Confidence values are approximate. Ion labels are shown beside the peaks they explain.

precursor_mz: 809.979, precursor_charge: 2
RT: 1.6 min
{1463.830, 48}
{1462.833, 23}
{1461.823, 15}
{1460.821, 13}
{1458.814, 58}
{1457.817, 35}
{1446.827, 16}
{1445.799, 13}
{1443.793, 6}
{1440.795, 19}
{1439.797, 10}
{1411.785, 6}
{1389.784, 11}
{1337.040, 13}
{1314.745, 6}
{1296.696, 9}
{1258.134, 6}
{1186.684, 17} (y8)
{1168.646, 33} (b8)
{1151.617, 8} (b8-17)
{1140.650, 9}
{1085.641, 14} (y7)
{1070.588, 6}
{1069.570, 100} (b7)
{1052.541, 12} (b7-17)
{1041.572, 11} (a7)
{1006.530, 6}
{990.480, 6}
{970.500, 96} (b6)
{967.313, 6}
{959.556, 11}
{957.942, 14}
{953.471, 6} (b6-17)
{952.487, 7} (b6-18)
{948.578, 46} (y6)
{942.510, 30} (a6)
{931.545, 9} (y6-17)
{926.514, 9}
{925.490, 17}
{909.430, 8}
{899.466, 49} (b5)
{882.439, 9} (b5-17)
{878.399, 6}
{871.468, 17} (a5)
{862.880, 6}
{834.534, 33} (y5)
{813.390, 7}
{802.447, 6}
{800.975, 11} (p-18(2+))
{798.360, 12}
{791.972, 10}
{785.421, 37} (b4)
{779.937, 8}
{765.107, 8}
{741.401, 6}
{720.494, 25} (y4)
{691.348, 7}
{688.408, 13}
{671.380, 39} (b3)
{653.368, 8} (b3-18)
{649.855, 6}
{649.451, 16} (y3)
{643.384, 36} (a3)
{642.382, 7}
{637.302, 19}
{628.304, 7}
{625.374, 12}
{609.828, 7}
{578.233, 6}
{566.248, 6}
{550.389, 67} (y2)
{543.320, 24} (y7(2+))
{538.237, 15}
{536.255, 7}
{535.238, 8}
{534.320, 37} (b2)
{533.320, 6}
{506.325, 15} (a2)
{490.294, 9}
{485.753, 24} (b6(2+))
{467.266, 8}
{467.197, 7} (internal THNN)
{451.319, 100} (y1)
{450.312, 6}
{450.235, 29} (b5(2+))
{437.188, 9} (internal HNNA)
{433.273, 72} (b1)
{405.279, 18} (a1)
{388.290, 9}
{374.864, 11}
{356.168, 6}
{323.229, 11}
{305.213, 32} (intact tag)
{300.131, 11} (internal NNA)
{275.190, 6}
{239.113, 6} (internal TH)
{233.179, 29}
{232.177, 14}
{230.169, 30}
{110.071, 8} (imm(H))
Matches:
  [TMTpro]-QTHNNAVVK[TMTpro], 99%
Mods: a TMTpro tag on the N-terminus and a TMTpro tag on K9
Molecular formula: C58[13C]14H121N17[15N]4O20
Intensity explained: 61%
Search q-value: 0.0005
Organism: Homo sapiens
Precursor neutral mass: 1617.943 Da

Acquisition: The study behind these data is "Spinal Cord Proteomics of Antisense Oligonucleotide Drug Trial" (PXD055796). The sample was prepared from Homo sapiens. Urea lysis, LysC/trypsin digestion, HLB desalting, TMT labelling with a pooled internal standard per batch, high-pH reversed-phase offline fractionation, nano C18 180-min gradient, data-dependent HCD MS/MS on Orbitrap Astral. The sample: run type: fraction series; material: spinal cord tissue; extract: high-pH reversed-phase peptide fraction; fraction: 87. The proteins had been digested by trypsin. Run on Orbitrap Astral, fragmented with HCD.